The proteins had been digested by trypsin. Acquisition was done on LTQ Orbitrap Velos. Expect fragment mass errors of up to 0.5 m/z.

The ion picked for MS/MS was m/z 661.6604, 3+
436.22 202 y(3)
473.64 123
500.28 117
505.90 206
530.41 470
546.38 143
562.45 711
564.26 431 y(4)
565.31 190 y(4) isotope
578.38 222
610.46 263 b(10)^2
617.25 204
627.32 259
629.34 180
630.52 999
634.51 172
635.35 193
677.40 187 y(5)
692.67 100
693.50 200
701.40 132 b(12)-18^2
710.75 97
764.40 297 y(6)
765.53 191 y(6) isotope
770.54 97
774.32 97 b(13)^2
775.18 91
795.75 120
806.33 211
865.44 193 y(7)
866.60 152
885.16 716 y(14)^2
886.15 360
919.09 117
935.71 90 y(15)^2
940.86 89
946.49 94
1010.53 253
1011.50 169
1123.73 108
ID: LTAEKLM[Oxidation]EWTSLQNM[Oxidation]R (confidence 0.90)
Molecular formula: C84H139N23O28S2
Theoretical neutral mass: 1981.9601 Da
Mass error: -0.4 ppm
Bond coverage: 7 of 15
Neutral mass: 1981.959 Da